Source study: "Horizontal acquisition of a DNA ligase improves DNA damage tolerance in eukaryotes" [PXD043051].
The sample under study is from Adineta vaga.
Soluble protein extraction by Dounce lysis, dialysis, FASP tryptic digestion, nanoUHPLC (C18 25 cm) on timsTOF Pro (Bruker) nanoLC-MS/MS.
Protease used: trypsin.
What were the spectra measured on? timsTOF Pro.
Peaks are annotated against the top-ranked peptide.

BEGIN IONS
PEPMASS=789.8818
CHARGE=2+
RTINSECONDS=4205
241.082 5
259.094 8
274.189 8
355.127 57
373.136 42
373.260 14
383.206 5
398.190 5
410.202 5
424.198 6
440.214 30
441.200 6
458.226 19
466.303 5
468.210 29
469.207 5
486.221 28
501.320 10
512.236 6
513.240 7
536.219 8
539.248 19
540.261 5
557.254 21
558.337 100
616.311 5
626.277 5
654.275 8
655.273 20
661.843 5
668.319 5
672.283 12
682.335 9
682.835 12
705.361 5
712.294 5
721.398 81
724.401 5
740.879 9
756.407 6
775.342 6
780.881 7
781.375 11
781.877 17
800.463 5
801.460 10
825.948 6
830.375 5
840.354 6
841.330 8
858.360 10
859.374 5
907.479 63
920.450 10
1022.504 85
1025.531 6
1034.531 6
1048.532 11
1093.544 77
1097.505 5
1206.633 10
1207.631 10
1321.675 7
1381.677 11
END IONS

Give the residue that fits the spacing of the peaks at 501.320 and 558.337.
Observed difference: 57.017. Matching residue: glycine (G). Residue mass: 57.021.

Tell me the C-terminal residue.
Arginine [R].

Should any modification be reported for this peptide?
No reportable modification.

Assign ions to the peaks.
558.337 -> y5; 1022.504 -> y8; 721.398 -> y6; 1093.544 -> y9; 907.479 -> y7; 355.127 -> b3-H2O; 373.136 -> b3; 468.210 -> b4-H2O; 486.221 -> b4; 557.254 -> b5; 539.248 -> b5-H2O; 458.226 -> a4; 781.877 -> p-NH3²⁺ 13C; 373.260 -> y3; 672.283 -> b6; 781.375 -> p-NH3²⁺; 1207.631 -> y10 13C; 501.320 -> y4; 858.360 -> b7; 1206.633 -> y10; 841.330 -> b7-NH3; 654.275 -> b6-H2O; 274.189 -> y2; 259.094 -> b2; 536.219 -> int ADWY; 780.881 -> p-H2O²⁺; 840.354 -> b7-H2O; 241.082 -> b2-H2O

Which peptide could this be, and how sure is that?
EENLADWYGQVVR
Assignment confidence: near certain